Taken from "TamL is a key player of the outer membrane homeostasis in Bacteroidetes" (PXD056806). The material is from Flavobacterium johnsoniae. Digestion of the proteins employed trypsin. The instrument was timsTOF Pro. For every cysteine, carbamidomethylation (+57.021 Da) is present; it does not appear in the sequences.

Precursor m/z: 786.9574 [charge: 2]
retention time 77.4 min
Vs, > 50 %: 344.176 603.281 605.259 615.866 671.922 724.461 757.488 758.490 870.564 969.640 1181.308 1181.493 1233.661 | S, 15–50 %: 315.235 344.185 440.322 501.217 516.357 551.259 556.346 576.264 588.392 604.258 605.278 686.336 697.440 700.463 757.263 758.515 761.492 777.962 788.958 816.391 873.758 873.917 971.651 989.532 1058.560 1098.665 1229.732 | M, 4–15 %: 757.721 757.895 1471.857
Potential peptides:
1) TELMEVIGLALQKK, probability 99%
Modifications: none
Mass error: +2.9 ppm
Bond coverage: 8 of 13
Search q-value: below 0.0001
Species: Flavobacterium johnsoniae
Precursor neutral mass: 1571.900 Da
Stretches of unproven order: M4-E5, L9-A10, L11-K14
Marked peaks:
344.19 → b3+
516.36 → y4+
576.26 → a5+
604.26 → b5+
671.92 → y12++
700.46 → y6+
757.49 → y7+
777.96 → precursor-H2O++
870.56 → y8+
969.64 → y9+
1229.73 → y11+
1471.86 → y13+